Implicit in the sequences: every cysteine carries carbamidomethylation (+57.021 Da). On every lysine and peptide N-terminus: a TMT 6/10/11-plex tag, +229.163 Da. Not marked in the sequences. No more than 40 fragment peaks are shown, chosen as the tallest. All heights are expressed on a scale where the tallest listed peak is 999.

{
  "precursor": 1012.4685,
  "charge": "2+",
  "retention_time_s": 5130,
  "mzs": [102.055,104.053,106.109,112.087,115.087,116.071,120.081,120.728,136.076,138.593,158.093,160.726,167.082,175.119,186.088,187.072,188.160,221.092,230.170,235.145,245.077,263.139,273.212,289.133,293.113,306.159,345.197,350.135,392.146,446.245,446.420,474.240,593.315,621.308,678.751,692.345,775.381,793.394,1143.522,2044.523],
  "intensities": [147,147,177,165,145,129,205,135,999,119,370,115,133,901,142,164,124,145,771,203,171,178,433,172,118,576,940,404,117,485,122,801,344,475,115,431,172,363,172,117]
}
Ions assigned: 175.119 y(1) +R; 306.159 y(2) +M; 345.197 b(1) +D; 474.240 b(2) +E; 621.308 b(3) +F; 692.345 b(4) +A; 793.394 b(5) +T; 158.093 y(1)-NH3; 289.133 y(2)-NH3; 775.381 b(5)-H2O; 446.245 a(2); 593.315 a(3); 186.088 AN internal; 187.072 GE internal; 221.092 YG internal; 235.145 YV-CO internal; 263.139 YV internal; 293.113 EY internal; 350.135 YGE internal; 102.055 E immonium; 104.053 M immonium; 112.087 R-NH3 immonium; 120.081 F immonium; 136.076 Y immonium; 230.170 cleaved tag
Best hit: DEFATYGEYVANEMR 0.99
Molecular formula: C86[13C]4H131N20[15N]O30S
Matched intensity: 81%

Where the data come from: Taxonomy: Drosophila melanogaster. Recorded for this sample: material: whole embryos; time: 3-5 h after egg laying (post-MZT); extract: iPOND streptavidin pull-down of EdU-labelled nascent chromatin; multiplexed conditions: EdU pulse and thymidine chase replicates. Protease: trypsin. Fragmentation mode: HCD.